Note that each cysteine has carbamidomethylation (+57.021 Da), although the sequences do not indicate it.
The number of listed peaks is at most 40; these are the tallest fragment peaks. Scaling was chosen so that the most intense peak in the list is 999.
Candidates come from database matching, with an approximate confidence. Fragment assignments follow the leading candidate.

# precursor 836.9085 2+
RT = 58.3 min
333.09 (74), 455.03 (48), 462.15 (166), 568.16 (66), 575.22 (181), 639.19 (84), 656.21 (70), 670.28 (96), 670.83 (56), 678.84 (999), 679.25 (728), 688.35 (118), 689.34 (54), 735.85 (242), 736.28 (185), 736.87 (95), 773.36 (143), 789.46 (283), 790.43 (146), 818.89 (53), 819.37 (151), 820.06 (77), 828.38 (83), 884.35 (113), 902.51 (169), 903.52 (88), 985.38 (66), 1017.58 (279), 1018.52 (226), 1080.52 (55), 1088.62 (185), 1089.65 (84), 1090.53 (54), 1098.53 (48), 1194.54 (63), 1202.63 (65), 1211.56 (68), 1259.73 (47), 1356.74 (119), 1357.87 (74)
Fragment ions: 333.09 y3; 462.15 y4; 568.16 b6-NH3; 575.22 y5; 639.19 b7-NH3; 656.21 b7; 678.84 y13++; 688.35 y6; 689.34 y6 M+1; 735.85 y14++; 789.46 y7; 790.43 y7 M+1; 884.35 b9; 902.51 y8; 903.52 y8 M+1; 985.38 b10; 1017.58 y9; 1018.52 y9 M+1; 1080.52 b11-H2O; 1088.62 y10; 1089.65 y10 M+1; 1098.53 b11; 1194.54 b12-NH3; 1202.63 y11; 1211.56 b12; 1259.73 y12; 1356.74 y13; 1357.87 y13 M+1
Possible peptides:
1. SDNPGNADITLIEGTR, 99%
Mods: none | Chemical formula: C68H113N21O28 | Monoisotopic mass: 1671.8064 Da | Error: -2.4 ppm | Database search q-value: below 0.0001 | Neutral mass: 1671.802 Da | Order not shown by the fragments: S1-D2, G14-R16

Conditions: organism=Rhizobium cf. leguminosarum. Whole-cell lysates in SDS buffer, acetone precipitation, urea/thiourea resuspension, TCEP reduction, chloroacetamide alkylation, overnight trypsin digestion, C18 StageTip cleanup; label-free DDA on LTQ Orbitrap Elite. Sample conditions: material: whole cell lysate; treatment: sulfoquinovose. enzyme=trypsin. Precursors were fragmented using CID; instrument: LTQ Orbitrap Elite. The fragment scans are low resolution (about ±0.5 m/z).